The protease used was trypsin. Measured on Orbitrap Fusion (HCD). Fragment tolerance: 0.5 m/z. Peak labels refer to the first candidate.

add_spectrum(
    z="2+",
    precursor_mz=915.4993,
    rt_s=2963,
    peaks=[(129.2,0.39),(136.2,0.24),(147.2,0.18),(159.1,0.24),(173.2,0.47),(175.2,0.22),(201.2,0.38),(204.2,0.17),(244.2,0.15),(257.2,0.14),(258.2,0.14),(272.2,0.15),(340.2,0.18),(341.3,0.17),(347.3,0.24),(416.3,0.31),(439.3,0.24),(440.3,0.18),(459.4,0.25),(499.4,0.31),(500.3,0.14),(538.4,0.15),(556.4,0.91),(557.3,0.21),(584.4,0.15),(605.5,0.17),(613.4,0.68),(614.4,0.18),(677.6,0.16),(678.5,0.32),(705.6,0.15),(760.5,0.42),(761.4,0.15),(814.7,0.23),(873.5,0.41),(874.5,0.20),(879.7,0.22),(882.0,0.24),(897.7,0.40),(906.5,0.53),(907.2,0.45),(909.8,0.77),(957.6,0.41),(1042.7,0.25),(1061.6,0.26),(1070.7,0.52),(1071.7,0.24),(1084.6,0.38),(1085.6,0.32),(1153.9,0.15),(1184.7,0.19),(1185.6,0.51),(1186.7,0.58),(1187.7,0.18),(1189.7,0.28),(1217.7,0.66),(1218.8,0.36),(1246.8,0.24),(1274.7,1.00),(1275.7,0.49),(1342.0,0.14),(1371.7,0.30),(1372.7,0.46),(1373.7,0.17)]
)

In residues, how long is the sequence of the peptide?
The peptide has 18 residues.

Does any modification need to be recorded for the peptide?
None to report.

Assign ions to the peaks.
{"y(1)-H2O": 129.2, "imm(Y)": 136.2, "y(1)": 147.2, "b(2)": 159.1, "y(2)": 204.2, "b(4)": 416.3, "y(5)": 459.4, "y(6)-H2O": 538.4, "y(6)": 556.4, "y(6) M+1": 557.3, "b(6)": 584.4, "y(7)": 613.4, "y(7) M+1": 614.4, "y(8)": 760.5, "y(8) M+1": 761.4, "y(9)": 873.5, "y(9) M+1": 874.5, "prec-H2O^2": 906.5, "b(9)": 957.6, "a(10)": 1042.7, "b(10)": 1070.7, "b(10) M+1": 1071.7, "b(11)": 1217.7, "b(11) M+1": 1218.8, "y(12)": 1246.8, "b(12)": 1274.7, "b(12) M+1": 1275.7, "b(13)": 1371.7}

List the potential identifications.
GTTRPAPYIIFGPPGTGK 99%